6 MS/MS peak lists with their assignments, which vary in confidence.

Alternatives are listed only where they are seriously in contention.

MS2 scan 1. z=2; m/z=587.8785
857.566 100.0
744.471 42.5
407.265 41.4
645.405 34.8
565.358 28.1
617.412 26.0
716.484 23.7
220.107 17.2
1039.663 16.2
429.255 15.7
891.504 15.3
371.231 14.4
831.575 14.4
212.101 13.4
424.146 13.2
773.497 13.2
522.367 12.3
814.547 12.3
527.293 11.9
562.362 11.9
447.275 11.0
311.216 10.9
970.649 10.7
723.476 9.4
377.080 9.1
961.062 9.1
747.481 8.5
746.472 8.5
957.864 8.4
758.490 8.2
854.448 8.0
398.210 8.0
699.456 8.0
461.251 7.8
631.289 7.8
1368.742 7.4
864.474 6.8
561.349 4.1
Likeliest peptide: VVVHPLVLLSV (confidence 0.70); alternatively something unlisted (confidence 0.30)
Annotated peaks:
mz,ion
857.566,b8
744.471,b7
645.405,b6
617.412,a6
716.484,a7
1039.663,b10-H2O
447.275,int(VHPL)
970.649,b9

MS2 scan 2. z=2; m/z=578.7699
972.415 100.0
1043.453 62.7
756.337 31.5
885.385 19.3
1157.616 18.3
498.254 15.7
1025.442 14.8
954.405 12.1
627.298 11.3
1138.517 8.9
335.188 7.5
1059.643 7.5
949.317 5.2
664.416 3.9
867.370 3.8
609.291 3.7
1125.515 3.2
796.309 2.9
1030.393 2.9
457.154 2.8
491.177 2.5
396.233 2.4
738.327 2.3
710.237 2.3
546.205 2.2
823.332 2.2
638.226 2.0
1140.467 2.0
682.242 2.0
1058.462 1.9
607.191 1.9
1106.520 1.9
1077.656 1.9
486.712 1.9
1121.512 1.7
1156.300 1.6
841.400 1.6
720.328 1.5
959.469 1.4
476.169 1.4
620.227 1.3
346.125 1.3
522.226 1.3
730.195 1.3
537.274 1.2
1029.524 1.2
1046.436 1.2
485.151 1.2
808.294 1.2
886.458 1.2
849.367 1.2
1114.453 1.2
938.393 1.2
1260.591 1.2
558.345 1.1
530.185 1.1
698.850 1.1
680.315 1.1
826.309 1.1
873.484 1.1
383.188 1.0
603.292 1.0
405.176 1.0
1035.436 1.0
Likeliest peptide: IASEEEYSTK (confidence 0.99)
Annotated peaks:
mz,ion
972.415,y8
1043.453,y9
756.337,y6
885.385,y7
498.254,y4
1025.442,y9-H2O
954.405,y8-H2O
627.298,y5
335.188,y3
867.370,y7-H2O
609.291,y5-H2O
738.327,y6-H2O
486.712,y8++
346.125,int(SEE)
522.226,y9++
383.188,b4-H2O

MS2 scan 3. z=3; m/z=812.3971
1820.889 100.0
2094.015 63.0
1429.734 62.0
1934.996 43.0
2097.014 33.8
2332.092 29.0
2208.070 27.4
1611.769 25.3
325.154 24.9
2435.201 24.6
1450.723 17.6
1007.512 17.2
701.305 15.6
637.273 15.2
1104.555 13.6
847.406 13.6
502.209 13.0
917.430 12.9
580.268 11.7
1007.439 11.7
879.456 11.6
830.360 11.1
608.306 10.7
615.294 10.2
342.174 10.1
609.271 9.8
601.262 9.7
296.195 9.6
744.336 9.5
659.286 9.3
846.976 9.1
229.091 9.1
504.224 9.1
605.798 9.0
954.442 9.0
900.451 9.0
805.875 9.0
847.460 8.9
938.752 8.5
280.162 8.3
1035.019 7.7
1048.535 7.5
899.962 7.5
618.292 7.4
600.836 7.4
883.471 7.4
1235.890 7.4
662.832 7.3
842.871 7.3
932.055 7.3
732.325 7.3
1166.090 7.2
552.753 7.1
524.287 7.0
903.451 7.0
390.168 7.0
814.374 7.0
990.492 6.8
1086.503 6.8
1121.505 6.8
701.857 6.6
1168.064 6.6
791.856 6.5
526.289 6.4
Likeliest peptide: NNLC[Carbamidomethyl]LPIC[Carbamidomethyl]PPNIESMEILGTK with a sodium ion in place of a proton (+21.982 Da); the site is not settled (confidence 0.40); alternatively something unlisted (confidence 0.60)
Annotated peaks:
mz,ion
1820.889,y16
2094.015,y18
325.154,b3-NH3
1450.723,y13
502.209,b4
615.294,b5
342.174,b3
229.091,b2
900.451,y8
805.875,y14++

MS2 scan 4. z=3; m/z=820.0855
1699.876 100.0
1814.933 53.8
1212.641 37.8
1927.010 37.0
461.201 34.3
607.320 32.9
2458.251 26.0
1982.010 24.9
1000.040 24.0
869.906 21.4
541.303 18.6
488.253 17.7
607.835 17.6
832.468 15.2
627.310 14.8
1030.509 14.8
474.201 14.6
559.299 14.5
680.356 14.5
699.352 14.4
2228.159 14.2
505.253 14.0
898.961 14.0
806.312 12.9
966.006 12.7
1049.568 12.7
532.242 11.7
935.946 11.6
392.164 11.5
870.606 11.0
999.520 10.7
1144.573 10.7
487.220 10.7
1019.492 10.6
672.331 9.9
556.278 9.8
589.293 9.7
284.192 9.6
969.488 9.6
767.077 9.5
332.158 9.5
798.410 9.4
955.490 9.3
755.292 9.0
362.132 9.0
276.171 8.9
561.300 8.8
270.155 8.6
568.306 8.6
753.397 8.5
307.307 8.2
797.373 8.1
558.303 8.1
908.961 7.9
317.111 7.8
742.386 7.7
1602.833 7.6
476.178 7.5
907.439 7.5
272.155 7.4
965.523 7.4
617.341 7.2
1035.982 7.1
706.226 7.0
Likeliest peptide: TEMVALNPDFKPPADYKPPATR (confidence 0.99)
Annotated peaks:
mz,ion
1699.876,y15
1212.641,y11
1927.010,y17
461.201,b4
2458.251,prec
541.303,y5
488.253,int(PDFK)
832.468,y7
627.310,b6-H2O
474.201,int(NPDF)
2228.159,y20
898.961,y16-NH3++
532.242,b5
999.520,y18++
672.331,b12++
955.490,y17-NH3++
362.132,b3
276.171,y2
558.303,y10++
1602.833,y14

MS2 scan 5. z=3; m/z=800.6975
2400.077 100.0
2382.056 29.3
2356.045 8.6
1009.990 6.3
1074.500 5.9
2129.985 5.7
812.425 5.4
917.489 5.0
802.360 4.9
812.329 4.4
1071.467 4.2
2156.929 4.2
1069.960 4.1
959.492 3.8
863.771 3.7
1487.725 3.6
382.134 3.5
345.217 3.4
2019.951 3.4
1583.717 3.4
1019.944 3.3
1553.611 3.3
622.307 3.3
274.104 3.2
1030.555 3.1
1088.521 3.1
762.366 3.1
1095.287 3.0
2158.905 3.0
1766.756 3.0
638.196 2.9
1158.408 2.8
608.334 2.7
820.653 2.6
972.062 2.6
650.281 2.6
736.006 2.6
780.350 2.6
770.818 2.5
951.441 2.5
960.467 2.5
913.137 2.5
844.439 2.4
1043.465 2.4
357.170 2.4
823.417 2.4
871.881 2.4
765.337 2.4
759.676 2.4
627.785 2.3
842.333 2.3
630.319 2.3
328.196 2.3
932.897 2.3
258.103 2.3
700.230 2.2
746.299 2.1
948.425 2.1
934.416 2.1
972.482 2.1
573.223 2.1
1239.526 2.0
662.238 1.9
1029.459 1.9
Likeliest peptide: DHEN[Deamidated]C[Carbamidomethyl]ISGEDITHNGIVYTPK (confidence 0.20); alternatively DHENC[Carbamidomethyl]ISGEDITHN[Deamidated]GIVYTPK (confidence 0.15); alternatively something unlisted (confidence 0.65)
Localization is not certain.
Annotated peaks, assuming the first:
mz,ion
1009.990,y18++
1074.500,y19++
2129.985,y19-H2O
812.329,b14++
2156.929,b19
1069.960,b19-H2O++
382.134,b3
345.217,y3
1019.944,b18-NH3++
1158.408,b10
746.299,b13-H2O++

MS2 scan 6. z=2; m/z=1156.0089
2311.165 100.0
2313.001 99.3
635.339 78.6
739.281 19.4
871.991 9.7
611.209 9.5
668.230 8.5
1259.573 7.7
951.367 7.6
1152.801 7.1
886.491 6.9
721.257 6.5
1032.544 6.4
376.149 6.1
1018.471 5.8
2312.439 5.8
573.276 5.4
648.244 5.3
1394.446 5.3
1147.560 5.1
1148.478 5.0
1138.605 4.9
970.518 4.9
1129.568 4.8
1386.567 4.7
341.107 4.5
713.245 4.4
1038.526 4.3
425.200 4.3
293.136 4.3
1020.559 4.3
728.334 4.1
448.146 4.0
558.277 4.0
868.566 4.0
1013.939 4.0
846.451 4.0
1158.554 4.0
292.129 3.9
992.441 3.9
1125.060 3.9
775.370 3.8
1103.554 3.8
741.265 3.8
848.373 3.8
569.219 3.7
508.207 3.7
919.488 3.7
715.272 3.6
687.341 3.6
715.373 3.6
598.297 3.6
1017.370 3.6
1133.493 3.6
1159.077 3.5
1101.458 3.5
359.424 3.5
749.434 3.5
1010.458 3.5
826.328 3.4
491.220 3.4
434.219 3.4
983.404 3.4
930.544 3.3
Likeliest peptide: YQTDC[Carbamidomethyl]APNN[Deamidated]GYFMIPLYDK (confidence 0.25); alternatively YQTDC[Carbamidomethyl]APN[Deamidated]NGYFMIPLYDK (confidence 0.15); alternatively something unlisted (confidence 0.60)
Localization is not certain.
Annotated peaks, assuming the first:
mz,ion
635.339,y5
739.281,b6
668.230,b5
721.257,b6-H2O
376.149,b3-NH3
425.200,y3
448.146,int(TDC[Carbamidomethyl]A)
292.129,b2
508.207,b4
1010.458,y17++

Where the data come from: This one is from Mus musculus. Protein digestion was performed with trypsin. The peptides were measured on timsTOF Pro. Where isotope peaks gave a fragment's charge, it was converted to its singly charged m/z.